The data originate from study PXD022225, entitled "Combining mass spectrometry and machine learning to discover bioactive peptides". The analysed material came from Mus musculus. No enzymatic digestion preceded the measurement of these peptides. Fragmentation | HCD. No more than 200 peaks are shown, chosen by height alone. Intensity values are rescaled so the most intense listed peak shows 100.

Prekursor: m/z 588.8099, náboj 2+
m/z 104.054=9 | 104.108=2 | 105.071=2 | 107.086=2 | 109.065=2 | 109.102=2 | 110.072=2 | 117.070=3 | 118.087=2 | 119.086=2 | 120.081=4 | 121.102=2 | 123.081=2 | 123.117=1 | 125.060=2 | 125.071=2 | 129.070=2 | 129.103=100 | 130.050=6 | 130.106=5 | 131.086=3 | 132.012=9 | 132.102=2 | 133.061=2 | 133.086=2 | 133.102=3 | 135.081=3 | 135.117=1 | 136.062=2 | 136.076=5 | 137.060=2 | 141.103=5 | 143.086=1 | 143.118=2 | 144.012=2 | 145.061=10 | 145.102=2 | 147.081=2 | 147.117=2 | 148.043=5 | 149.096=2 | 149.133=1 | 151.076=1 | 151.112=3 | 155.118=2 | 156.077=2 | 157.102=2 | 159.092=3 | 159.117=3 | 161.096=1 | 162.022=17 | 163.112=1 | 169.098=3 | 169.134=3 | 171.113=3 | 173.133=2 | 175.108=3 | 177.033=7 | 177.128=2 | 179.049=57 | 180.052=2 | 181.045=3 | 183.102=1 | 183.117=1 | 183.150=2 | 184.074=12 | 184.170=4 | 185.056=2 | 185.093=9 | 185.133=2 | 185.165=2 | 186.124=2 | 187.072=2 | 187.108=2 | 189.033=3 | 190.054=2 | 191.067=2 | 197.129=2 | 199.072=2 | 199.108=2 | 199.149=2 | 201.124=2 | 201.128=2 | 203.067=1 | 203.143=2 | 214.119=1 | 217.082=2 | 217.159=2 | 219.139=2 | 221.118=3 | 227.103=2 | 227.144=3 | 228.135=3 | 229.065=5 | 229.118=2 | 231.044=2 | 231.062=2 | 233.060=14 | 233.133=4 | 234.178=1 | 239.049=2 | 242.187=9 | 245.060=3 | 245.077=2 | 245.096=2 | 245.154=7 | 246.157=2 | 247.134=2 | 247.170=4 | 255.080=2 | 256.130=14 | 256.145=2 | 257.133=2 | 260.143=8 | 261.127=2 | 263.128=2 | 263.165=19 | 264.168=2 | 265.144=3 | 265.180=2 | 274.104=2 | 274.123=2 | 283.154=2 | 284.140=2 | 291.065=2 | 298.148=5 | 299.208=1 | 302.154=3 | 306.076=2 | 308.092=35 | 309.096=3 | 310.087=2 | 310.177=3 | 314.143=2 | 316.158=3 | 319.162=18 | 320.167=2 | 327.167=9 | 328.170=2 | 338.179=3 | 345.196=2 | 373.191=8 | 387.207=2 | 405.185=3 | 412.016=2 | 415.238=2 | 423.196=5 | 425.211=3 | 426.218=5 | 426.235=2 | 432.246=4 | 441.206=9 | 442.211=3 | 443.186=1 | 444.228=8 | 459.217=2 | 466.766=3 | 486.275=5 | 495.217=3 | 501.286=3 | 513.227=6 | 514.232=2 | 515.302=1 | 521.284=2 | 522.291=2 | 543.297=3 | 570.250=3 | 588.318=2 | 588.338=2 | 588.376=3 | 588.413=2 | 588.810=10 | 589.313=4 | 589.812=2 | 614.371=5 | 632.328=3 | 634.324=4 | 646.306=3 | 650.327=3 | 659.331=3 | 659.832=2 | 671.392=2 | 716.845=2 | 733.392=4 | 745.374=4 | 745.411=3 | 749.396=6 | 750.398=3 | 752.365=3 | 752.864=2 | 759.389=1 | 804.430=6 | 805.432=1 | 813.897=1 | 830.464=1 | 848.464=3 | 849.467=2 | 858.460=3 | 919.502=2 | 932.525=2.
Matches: {"[Acetyl]-AMKAVCVLKGD": "highly likely"}
Modified residues: acetylation on the N-terminus
Monoisotopic mass: 1175.6043 Da
Explained intensity: 13%
Cleavages seen: 8 of 10
Protein match: Superoxide dismutase [Cu-Zn] (Sod1, P08228)
Protein positions: 2-12
Organism: Mus musculus
Precursor neutral mass: 1175.605 Da
Ions assigned:
y3: 319.16
parent^2+: 588.81
imm. M: 104.05
b3: 373.19
b4: 444.23
y8: 804.43
b4-H2O: 426.22
parent^2+ M+1: 589.31
y4: 432.25
y7: 733.39
y6: 634.32
b7: 745.37
y9^2+: 466.77
b5: 543.30
b8: 858.46
b6: 646.31
y2: 191.07
b2: 245.10
a3: 345.20
y3 M+1: 320.17
parent^2+ M+2: 589.81
y9: 932.53
a8: 830.46
a5: 515.30
y8 M+1: 805.43